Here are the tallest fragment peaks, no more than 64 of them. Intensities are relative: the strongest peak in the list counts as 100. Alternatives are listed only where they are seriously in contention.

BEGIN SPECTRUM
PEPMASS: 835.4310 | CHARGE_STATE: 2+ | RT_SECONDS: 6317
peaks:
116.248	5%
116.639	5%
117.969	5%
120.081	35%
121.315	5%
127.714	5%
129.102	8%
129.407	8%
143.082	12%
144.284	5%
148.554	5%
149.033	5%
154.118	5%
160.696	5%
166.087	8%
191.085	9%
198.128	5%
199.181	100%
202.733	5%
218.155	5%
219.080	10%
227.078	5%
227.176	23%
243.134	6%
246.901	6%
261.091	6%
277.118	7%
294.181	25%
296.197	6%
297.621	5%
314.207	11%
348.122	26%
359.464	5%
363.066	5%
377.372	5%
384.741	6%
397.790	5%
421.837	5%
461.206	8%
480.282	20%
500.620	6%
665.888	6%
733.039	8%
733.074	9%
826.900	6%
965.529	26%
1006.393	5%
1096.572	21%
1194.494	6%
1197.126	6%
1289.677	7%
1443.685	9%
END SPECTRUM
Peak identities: 199.18 [a2+] | 120.08 [imm(F)] | 965.53 [y9+] | 348.12 [int SME] | 294.18 [y2+] | 227.18 [b2+] | 1096.57 [y10+] | 480.28 [y4+] | 314.21 [b3+] | 219.08 [int SM] | 1443.69 [y13+] | 191.09 [int SM-CO] | 461.21 [int ISME] | 129.10 [y1-H2O+] | 261.09 [int ME] | 296.20 [b3-H2O+]
Rank 1: IISMEMGSDILSVFK
Estimated confidence: strong, 90%
Chemical formula: C74H124N16O23S2
Theoretical neutral mass: 1668.8467 Da
Error: +0.5 ppm
Matched intensity: 62%
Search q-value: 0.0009
Observed mass: 1668.847 Da
Residues the ladder does not order: M4-E5, G7-L11, S12-V13, F14-K15

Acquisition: The protease used was trypsin. Acquisition was done on Q Exactive.